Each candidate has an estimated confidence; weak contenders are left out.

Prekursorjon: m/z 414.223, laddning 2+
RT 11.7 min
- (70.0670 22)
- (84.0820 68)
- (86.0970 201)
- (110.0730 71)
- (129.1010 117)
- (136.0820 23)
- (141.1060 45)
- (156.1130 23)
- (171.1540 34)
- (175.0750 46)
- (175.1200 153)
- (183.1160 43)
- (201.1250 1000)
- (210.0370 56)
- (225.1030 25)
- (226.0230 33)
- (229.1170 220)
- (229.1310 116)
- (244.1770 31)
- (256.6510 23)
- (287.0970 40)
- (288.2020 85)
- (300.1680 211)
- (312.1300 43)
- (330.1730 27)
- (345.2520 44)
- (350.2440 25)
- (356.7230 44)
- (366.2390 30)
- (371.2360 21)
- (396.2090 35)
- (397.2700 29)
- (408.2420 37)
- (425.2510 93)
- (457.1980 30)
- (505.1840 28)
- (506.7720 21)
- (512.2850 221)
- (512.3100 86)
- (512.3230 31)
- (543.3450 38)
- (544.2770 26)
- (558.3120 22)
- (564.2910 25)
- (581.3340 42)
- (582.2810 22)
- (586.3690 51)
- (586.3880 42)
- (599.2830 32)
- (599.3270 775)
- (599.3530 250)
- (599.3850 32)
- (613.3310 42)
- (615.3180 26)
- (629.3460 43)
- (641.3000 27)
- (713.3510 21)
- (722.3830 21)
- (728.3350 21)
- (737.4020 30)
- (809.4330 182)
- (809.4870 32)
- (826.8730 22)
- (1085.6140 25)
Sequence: DLSSHLR
Confidence in the match: moderate
Measured neutral mass: 826.431 Da
Marked peaks: 201.1250 a2, 599.3270 y5, 512.2850 y4, 229.1170 b2, 300.1680 y5 2+, 86.0970 imm(L/I), 175.1200 y1, 288.2020 y2, 110.0730 imm(H), 312.1300 int. SSH, 408.2420 y3-NH3, 256.6510 y4 2+

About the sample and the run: Species sampled: Streptomyces globisporus. Sample conditions: material: mycelium; setting: rhizosphere isolate of wild medicinal plants; medium: ISP-4 broth; time: 3 days growth; extract: intracellular proteins, tryptic digest. The protease here was trypsin. Data acquired on TripleTOF 5600.